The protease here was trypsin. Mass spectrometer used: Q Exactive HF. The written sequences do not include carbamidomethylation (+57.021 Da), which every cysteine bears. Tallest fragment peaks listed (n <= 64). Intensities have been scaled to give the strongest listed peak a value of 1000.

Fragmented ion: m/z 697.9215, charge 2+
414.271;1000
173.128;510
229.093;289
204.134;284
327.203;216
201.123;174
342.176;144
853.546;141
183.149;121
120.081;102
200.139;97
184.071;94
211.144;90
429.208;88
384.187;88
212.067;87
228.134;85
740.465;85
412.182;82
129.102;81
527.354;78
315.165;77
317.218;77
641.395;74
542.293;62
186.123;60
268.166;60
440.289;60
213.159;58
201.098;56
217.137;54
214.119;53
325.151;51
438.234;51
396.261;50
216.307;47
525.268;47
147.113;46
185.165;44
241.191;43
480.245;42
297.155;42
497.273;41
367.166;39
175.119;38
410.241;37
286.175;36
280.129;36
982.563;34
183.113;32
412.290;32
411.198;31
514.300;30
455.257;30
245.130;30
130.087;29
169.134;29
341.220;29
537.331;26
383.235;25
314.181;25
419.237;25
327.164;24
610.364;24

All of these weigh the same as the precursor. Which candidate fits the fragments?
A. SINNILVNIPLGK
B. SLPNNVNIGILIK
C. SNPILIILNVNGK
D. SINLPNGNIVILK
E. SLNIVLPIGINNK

Best fit: A
How many b and y ions does each candidate match? 12 for A, 2 for B, 2 for C, 3 for D and 3 for E.

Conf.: 99%
Identified fragments:
129.102,y1-18
130.087,y1-17
147.113,y1
173.128,a2
183.113,b2-18
183.149,int(IP-28)
185.165,int(LV-28)
186.123,y2-18
200.139,int(IN-28)
201.098,int(NN-28)
201.123,b2
204.134,y2
211.144,int(IP)
213.159,int(LV)
214.119,int(VN)
228.134,int(IN)
229.093,int(NN)
268.166,int(PLG)
297.155,b3-18
315.165,b3
317.218,y3
327.203,int(LVN)
341.220,int(NIL)
342.176,int(INN)
396.261,y4-18
411.198,b4-18
412.182,b4-17
414.271,y4
429.208,b4
440.289,int(NILV)
455.257,int(INNI)
514.300,a5
525.268,b5-17
527.354,y5
542.293,b5
641.395,y6
740.465,y7
853.546,y8